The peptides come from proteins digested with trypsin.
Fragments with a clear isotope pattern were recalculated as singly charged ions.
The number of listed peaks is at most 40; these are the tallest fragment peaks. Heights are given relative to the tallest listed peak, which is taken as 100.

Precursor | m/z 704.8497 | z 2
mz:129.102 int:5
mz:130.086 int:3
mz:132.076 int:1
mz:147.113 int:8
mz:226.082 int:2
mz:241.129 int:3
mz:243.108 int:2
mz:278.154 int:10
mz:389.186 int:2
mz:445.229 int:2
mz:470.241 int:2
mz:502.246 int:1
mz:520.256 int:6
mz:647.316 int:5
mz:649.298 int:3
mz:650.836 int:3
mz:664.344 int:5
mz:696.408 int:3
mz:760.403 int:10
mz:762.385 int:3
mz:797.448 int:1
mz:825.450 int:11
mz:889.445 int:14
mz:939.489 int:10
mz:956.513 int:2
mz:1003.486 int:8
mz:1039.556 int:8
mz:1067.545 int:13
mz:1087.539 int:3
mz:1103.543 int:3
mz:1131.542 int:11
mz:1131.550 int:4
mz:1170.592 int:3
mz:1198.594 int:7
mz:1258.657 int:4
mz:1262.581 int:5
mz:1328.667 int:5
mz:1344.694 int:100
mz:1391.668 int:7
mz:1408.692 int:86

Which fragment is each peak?
y1-H2O: 129.102
y1-NH3: 130.086
y1: 147.113
b2-NH3: 241.129
y2: 278.154
y3-NH3: 389.186
b7^2: 445.229
b8^2: 502.246
y4: 520.256
b5: 647.316
y5: 649.298
b6-CH4SO: 696.408
b6: 760.403
y6: 762.385
b7-CH4SO: 825.450
b7: 889.445
b8-CH4SO: 939.489
b8: 1003.486
b9-CH4SO: 1067.545
y9-CH4SO: 1087.539
b9: 1131.550
b10-CH4SO: 1198.594
b10: 1262.581
parent: 1408.692

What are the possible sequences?
TRM[+15.9949]ELLENQMK
Reliability: 99%

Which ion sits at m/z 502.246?
The ion b8^2 gives the peak at m/z 502.246; it corresponds to the first 8 residues (TRMELLEN), charge 2+.